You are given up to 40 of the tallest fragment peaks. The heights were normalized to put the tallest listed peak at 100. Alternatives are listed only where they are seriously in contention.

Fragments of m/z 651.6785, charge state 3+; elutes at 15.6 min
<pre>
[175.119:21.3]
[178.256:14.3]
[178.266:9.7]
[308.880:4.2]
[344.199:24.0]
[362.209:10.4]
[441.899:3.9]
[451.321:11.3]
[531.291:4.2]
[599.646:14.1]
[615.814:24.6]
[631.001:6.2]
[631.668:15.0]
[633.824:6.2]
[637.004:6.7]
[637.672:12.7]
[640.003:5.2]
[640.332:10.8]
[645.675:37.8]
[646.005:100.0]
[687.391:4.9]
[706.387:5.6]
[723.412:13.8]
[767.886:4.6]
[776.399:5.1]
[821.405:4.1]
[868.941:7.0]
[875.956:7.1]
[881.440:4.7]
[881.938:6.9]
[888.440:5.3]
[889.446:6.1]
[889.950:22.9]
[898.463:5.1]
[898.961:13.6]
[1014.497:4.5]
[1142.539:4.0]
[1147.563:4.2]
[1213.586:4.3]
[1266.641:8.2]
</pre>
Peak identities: 175.119 y1 +R; 531.291 y4 +EVQ; 687.391 y5 +R; 344.199 y5^2; 615.814 y11^2; 723.412 b3 +[TMTpro]-RFD; 362.209 b3^2; 1266.641 b9; 633.824 b9^2; 776.399 b11^2 +RE; 1014.497 y9-17; 1213.586 y11-17; 706.387 b3-17; 767.886 b11-17^2; 881.440 b13-17^2; 645.675 parent-18^3; 646.005 parent-17^3; 881.938 b13-17^2 iso1
Possible peptides:
1. [TMTpro]-RFDAQTGADREVQR (confidence 0.90)
Modifications: a TMTpro tag on the N-terminus
Mass error: -0.6 ppm
Matched intensity: 60%
Bond coverage: 5 of 13
From protein: 26S proteasome regulatory subunit 6B (Psmc4, P54775)
Order not shown by the fragments: R1-D3, A4-D9, V12-Q13

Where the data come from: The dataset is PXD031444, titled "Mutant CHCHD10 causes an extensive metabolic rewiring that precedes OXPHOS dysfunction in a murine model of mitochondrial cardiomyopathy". This sample is of Mus musculus origin. Conditions of this sample: material: heart. Digestion protease: trypsin. Run on Orbitrap Fusion Lumos, fragmented with HCD.